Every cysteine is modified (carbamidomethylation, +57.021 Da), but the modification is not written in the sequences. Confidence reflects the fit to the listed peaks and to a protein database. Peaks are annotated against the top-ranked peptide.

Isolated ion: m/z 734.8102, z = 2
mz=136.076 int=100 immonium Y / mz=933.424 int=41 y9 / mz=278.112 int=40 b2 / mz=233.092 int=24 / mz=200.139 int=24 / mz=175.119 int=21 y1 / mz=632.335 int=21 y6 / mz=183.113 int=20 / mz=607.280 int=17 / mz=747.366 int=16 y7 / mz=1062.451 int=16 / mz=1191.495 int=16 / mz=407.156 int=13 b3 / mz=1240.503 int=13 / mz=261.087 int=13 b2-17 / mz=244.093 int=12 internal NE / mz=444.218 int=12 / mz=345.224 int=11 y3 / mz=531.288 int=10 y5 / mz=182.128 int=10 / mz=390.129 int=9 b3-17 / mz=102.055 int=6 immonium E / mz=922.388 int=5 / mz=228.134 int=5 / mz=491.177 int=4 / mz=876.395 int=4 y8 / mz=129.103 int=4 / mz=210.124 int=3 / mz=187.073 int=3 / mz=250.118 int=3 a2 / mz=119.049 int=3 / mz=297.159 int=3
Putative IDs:
1) YNEEGEDTGEGLR - 0.99
Molecular formula: C59H89N17O27
Calculated monoisotopic mass: 1467.6114 Da
Share of listed intensity explained: 64%
Backbone bonds with an ion: 9 of 12
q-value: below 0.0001
Residues whose order the peaks leave open: Y1-N2, G9-E10, G11-L12

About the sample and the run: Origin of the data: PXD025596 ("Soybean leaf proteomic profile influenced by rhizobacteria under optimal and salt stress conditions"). The origin of the sample is Glycine max. Recorded for this sample: material: leaf; setting: growth chamber, vermiculite; time: 28 days after planting. Proteins were subjected to digestion with trypsin. MS used: Q Exactive HF.